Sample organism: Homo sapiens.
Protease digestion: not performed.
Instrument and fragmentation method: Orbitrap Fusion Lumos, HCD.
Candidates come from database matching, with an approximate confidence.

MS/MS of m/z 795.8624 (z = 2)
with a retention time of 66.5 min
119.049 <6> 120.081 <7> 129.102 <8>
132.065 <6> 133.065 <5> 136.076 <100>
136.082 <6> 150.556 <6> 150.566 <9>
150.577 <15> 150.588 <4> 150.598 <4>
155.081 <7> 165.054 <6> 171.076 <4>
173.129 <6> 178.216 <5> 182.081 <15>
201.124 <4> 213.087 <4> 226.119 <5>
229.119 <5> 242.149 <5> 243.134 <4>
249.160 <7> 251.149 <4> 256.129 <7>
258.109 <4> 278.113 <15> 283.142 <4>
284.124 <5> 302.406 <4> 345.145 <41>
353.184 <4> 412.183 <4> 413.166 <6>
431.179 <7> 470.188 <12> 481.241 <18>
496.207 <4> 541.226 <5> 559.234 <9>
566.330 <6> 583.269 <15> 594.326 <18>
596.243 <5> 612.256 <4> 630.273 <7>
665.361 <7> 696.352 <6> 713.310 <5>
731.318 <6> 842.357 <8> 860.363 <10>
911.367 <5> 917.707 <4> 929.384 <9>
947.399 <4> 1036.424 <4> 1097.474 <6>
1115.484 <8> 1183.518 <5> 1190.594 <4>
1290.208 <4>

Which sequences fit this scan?
ATEEQATESVSLYY
Confidence: 0.99

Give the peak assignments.
182.081 -> y1+ +Y | 345.145 -> y2+ +Y | 431.179 -> b4+ | 559.234 -> b5+ +Q | 630.273 -> b6+ +A | 731.318 -> b7+ +T | 860.363 -> b8+ +E | 947.399 -> b9+ +S | 155.081 -> b2-H2O+ | 284.124 -> b3-H2O+ | 413.166 -> b4-H2O+ | 541.226 -> b5-H2O+ | 612.256 -> b6-H2O+ | 713.310 -> b7-H2O+ | 842.357 -> b8-H2O+ | 929.384 -> b9-H2O+ | 1115.484 -> b11-H2O+ | 173.129 -> internal SL-CO | 201.124 -> internal SL | 258.109 -> internal EQ | 136.076 -> imm Y

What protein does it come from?
Translocating chain-associated membrane protein 1 (TRAM1, Q15629), residues 61 to 74.

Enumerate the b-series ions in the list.
b4, b5, b6, b7, b8 and b9.

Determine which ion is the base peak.
Identity of m/z 136.076: imm Y - the immonium ion of tyrosine.

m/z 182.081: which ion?
Peak m/z 182.081 -> y1+: the last residue (Y), charge 1+.